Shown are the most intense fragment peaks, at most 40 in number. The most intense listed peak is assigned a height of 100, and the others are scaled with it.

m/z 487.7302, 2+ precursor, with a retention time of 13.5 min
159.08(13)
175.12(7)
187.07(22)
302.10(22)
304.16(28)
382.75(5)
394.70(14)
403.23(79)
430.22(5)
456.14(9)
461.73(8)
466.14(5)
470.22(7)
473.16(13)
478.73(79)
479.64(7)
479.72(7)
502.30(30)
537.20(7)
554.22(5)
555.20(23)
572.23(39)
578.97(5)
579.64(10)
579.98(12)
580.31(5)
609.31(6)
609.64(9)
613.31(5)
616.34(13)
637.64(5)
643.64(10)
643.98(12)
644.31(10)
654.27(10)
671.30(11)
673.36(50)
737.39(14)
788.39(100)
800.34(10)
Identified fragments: y1 at 175.12; y2 at 304.16; y3 at 403.23; y4 at 502.30; y5 at 616.34; y6 at 673.36; y7 at 788.39; y7++ at 394.70; y8++ at 430.22; b2 at 187.07; b3 at 302.10; b5 at 473.16; b6 at 572.23; b7 at 671.30; b8 at 800.34; b5-NH3 at 456.14; b6-H2O at 554.22; b6-NH3 at 555.20; b7-NH3 at 654.27; a2 at 159.08; p-H2O++ at 478.73
Call: DADGNVVER
How sure: 0.99
Also possible: none
Formula: C38H63N13O17
Theoretical neutral mass: 973.4465 Da
Intensity explained: 80%
Bonds covered: 8 of 8
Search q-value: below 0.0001
Protein: Glutamine--fructose-6-phosphate aminotransferase [isomerizing] (glmS, P64227)
Protein positions: 224-232
Observed mass: 973.446 Da
Order taken from the database: none

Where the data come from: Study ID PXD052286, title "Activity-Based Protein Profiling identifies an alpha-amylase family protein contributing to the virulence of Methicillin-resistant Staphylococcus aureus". Species: Staphylococcus aureus. Experimental condition: strain: USA300 JE2; material: cells; medium: tryptic soy agar with 100 mM MgCl2; time: 24 h growth; extract: streptavidin enrichment of probe-labelled proteins. The enzyme used for digestion was trypsin. Instrument: LTQ Orbitrap (fragmentation by CID).